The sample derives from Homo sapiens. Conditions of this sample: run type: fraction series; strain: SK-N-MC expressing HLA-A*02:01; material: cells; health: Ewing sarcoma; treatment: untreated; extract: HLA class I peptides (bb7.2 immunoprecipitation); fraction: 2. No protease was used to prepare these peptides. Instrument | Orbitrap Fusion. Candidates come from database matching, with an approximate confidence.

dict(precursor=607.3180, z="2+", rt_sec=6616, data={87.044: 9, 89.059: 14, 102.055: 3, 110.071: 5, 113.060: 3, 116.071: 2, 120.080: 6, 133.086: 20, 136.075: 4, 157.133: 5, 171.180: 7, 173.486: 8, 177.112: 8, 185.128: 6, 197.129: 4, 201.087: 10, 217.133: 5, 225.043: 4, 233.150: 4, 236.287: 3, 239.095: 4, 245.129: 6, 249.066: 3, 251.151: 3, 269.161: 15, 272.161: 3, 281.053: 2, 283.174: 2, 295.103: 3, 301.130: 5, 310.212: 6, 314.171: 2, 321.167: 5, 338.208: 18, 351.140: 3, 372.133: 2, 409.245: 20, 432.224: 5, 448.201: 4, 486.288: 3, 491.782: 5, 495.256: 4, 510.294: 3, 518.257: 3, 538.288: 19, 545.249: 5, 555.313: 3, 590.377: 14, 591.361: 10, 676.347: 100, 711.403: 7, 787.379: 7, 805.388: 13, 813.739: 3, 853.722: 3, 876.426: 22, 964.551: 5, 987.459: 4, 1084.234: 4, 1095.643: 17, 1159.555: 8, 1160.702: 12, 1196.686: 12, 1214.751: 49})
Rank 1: [Gln->pyro-Glu]-QLIAEPFYHL (very strong, 99%)
PTMs: cyclisation to pyroglutamate on the N-terminus
Share of listed intensity explained: 53%
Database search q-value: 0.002
Source protein: Protein polybromo-1 (PBRM1, Q86U86)
Residues the ladder does not order: Q1-L2, P6-F7, H9-L10
Peak identities: 676.347 = y(5), 876.426 = y(7), 409.245 = b(4), 538.288 = b(5), 338.208 = b(3), 269.161 = y(2), 805.388 = y(6), 201.087 = int AE, 787.379 = y(6)-18, 310.212 = a(3), 185.128 = int IA, 245.129 = int PF, 120.080 = imm F, 301.130 = int YH, 217.133 = int PF-28, 432.224 = y(3), 110.071 = imm H, 157.133 = int IA-28, 545.249 = int PFYH, 197.129 = a(2), 448.201 = int FYH, 136.075 = imm Y, 495.256 = y(8)(2+), 510.294 = a(5), 102.055 = imm E, 251.151 = y(2)-18, 314.171 = int IAE